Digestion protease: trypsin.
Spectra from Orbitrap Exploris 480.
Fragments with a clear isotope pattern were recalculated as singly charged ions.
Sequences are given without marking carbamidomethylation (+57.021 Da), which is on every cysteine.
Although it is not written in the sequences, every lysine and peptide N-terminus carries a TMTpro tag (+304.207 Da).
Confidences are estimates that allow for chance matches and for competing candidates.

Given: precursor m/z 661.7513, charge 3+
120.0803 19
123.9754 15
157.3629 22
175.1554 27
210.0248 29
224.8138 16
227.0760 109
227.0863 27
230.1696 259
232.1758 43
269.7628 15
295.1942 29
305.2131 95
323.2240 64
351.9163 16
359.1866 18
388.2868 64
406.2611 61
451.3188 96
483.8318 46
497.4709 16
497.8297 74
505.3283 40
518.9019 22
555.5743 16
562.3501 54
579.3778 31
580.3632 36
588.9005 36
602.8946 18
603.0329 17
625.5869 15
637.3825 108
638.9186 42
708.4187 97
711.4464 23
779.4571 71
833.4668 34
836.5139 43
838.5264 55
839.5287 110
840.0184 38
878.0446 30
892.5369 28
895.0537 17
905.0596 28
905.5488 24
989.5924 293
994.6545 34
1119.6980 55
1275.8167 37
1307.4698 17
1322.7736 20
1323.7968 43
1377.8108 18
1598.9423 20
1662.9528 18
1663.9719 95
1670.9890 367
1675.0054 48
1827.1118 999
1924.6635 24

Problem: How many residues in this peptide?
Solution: Its length is 11 residues.

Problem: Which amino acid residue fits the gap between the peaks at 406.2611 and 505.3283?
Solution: A gap of 99.0672 fits valine (V), residue mass 99.0684.

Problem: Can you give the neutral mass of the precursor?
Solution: Mass (neutral) 1982.232 Da, computed as (m/z − 1.00728) × 3.

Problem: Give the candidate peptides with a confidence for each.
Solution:
1. TVGKPLAAGEK | almost certain

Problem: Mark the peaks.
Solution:
mz,ion
451.3188,y1
580.3632,y2
637.3825,y3
708.4187,y4
779.4571,y5
892.5369,y6
989.5924,y7
711.4464,y8++
406.2611,b1
505.3283,b2
562.3501,b3
994.6545,b4
497.8297,b4++
602.8946,b6++
1275.8167,b7
305.2131,cleaved tag

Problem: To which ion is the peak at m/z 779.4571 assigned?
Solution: The signal at m/z 779.4571 corresponds to y5, namely the last 5 residues (AAGEK), charge 1+.

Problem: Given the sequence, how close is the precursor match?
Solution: Calculation gives m/z 661.7521, hence an error of -1.3 ppm.